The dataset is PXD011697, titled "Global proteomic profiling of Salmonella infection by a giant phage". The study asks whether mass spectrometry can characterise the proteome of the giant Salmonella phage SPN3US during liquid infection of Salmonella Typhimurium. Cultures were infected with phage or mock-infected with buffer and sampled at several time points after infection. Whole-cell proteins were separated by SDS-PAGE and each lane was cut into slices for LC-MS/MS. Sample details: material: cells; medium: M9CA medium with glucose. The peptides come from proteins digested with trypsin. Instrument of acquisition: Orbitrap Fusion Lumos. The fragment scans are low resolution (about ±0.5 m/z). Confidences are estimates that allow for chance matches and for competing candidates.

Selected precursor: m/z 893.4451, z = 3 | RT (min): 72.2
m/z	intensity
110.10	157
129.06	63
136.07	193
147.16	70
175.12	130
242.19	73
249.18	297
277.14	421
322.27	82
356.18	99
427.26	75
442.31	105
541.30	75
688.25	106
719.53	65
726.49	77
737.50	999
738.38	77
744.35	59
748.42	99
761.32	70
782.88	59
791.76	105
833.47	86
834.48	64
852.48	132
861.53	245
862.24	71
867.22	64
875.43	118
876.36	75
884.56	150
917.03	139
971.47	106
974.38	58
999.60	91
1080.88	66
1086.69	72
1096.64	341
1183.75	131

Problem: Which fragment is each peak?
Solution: y1 +R 175.12, y4 +APV 442.31, y5 +V 541.30, y7 +PV 737.50, y8 +D 852.48, y9 +F 999.60, y10 +P 1096.64, y11 +S 1183.75, y16++ 917.03, y17++ +D 974.38, b2 +IY 277.14, b12++ 748.42, b13++ +S 791.76, b16++ +PFD 971.47, y7-H2O 719.53, b13-H2O++ 782.88, a2 249.18, imm(H) 110.10, imm(Y) 136.07, y7 iso1 738.38

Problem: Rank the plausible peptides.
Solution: IYIQNVDHC[Carbamidomethyl]NTHSPFDPVVAPVR (prob. 99%)

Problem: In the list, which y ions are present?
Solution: y1, y4, y5, y7, y8, y9, y10, y11, y16 and y17.

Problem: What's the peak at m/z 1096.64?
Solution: m/z: 1096.64 | Ion: y10 | Description: the last 10 residues (PFDPVVAPVR), charge 1+

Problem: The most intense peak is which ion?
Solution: At m/z 737.50: y7, corresponding to the last 7 residues (PVVAPVR), charge 1+.

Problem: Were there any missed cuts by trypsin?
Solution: Count: 0.